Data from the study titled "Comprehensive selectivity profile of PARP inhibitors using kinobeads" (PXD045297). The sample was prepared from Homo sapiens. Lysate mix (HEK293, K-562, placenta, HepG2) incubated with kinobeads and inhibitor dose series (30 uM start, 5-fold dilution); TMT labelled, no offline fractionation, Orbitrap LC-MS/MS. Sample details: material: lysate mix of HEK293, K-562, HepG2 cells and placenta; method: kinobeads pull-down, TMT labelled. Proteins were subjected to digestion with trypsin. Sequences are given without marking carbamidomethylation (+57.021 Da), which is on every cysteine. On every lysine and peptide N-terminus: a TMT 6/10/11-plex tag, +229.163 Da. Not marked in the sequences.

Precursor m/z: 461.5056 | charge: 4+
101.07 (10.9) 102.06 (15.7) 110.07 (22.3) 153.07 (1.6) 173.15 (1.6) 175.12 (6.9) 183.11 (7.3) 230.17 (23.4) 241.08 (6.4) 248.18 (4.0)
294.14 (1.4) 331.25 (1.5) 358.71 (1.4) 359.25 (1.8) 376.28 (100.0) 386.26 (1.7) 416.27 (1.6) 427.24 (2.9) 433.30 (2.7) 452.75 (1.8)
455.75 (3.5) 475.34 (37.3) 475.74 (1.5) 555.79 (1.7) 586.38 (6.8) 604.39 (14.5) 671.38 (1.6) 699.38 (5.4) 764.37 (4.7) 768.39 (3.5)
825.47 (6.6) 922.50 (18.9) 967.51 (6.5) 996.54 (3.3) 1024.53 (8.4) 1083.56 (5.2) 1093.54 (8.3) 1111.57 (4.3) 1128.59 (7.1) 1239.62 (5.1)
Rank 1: RLGCHGGGSQEVK
Posterior probability: 0.99
Next best: -
Modified residues: only the fixed ones; Calculated mass: 1841.9936 Da; Mass error: -0.2 ppm; Matched intensity: 78%; Cleavages seen: 9 of 12; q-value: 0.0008; From protein: G protein-coupled receptor kinase 3 (GRK3, P35626); Precursor neutral mass: 1841.993 Da; Residues the ladder does not order: R1-C4
Marked peaks: y1 (376.28); y2 (475.34); cleaved tag (230.17); imm H (110.07); imm E (102.06); y3 (604.39); imm Q (101.07); b8 (1024.53); b9-H2O (1093.54); y3-H2O (586.38); b7 (967.51); b4-NH3 (699.38); a9 (1083.56); b10 (1239.62); b9 (1111.57); b6 2+ (455.75); a8 (996.54); b5 2+ (427.24); y1-NH3 (359.25); y9-NH3 2+ (555.79); b7-NH3 2+ (475.74); b4 2+ (358.71)